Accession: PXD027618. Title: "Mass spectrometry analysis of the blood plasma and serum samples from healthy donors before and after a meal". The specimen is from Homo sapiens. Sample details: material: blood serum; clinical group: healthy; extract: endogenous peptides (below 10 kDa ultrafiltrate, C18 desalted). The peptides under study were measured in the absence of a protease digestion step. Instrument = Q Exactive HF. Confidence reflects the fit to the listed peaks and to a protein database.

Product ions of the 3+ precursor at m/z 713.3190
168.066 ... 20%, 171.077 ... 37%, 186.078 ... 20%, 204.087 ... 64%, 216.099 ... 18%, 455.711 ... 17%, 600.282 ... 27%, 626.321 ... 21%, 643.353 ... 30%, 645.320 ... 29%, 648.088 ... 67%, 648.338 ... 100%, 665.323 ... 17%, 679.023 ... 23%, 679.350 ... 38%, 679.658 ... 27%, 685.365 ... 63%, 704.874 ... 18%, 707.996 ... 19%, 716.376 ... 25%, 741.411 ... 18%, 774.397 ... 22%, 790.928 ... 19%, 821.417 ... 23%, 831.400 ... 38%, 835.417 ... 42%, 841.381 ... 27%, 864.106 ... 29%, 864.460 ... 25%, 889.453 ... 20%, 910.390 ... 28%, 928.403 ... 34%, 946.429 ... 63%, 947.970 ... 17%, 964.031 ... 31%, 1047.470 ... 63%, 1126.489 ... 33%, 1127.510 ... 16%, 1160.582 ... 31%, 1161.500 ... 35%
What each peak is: 645.320 y5; 716.376 y6 +A; 831.400 y7 +D; 946.429 y8 +D; 1047.470 y9 +T; 841.381 b8; 928.403 b9 +S; 910.390 b9-H2O; 455.711 b9-H2O 2+
Candidates, best first:
1. QGRESPEGSYTDDANQEVR, probable, 90%
Formula: C85H132N28O37; Cleavages seen: 7 of 18; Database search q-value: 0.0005; Precursor neutral mass: 2136.935 Da